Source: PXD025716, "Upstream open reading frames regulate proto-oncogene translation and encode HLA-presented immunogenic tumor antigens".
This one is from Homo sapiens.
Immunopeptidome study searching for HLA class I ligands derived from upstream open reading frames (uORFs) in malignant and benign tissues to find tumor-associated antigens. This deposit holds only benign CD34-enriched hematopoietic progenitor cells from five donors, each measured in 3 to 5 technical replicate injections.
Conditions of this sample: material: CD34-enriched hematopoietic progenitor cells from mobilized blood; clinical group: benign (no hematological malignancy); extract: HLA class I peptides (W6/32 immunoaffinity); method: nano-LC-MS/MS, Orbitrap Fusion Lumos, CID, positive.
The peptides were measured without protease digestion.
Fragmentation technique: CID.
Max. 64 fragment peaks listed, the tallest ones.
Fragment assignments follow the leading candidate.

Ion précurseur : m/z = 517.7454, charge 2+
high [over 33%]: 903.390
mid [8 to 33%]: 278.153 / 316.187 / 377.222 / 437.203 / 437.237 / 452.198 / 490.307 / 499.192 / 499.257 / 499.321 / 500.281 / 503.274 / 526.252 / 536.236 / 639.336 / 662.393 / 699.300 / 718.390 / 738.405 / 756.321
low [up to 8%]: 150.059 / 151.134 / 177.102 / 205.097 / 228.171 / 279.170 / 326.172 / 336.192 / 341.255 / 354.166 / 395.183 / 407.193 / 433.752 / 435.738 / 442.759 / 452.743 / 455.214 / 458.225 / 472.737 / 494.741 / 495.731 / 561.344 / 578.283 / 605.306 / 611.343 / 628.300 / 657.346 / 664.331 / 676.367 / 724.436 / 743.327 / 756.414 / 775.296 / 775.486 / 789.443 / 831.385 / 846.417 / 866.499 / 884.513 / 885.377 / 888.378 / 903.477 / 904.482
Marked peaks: 279.17 y2 +FL | 336.19 y3 +G | 499.26 y4 +Y | 628.30 y5 +E | 743.33 y6 +D | 407.19 b3 +KYD | 536.24 b4 +E | 699.30 b5 +Y | 756.32 b6 +G | 903.39 b7 +F | 452.20 b7^2 | 888.38 y7-H2O | 885.38 b7-H2O
Suggested sequence: KYDEYGFL (confidence 0.99)
Formula: C50H67N9O15; Monoisotopic mass: 1033.4757 Da; Matched intensity: 37%; Cleavages seen: 6 of 7; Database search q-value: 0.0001; Taxon: Homo sapiens; Residues the ladder does not order: K1-Y2